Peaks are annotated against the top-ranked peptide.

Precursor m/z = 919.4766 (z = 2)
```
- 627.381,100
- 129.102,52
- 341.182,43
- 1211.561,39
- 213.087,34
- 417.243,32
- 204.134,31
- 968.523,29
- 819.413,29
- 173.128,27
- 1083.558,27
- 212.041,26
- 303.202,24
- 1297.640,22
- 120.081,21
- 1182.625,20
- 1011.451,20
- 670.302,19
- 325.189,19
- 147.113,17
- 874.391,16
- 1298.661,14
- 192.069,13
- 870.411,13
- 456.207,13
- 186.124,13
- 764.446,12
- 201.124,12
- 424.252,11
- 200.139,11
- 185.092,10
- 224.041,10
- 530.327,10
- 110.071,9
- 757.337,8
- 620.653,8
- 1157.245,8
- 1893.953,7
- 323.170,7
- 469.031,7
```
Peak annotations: 110.07 (H immonium), 120.08 (F immonium), 129.10 (y_1-H2O), 147.11 (y_1), 173.13 (a_2), 185.09 (int SP), 186.12 (y_2-H2O), 201.12 (b_2), 204.13 (y_2), 213.09 (int PD), 303.20 (y_3), 325.19 (int PLN), 341.18 (int PDK), 417.24 (y_4), 424.25 (int PLNV), 456.21 (int PDKD), 530.33 (y_5), 627.38 (y_6), 670.30 (int PDKDVD), 764.45 (y_7), 819.41 (y_15(2+)), 870.41 (b_8), 968.52 (y_9), 1083.56 (y_10), 1182.63 (y_11), 1211.56 (b_11), 1297.64 (y_12)
Proposed sequence: ISPDKDVDGFHPLNVGK (99%)
Monoisotopic mass: 1836.9370 Da
Error: +0.9 ppm
Bonds covered: 12 of 16
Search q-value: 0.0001
Protein: Bifunctional protein FolD (folD, P54382)
Protein positions: 113-129
Species: Bacillus subtilis

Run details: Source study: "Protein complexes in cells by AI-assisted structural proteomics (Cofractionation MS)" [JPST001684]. The sample was obtained from Bacillus subtilis subsp. subtilis str. 168. Proteolytic enzyme: trypsin. For these measurements the instrument was Q Exactive.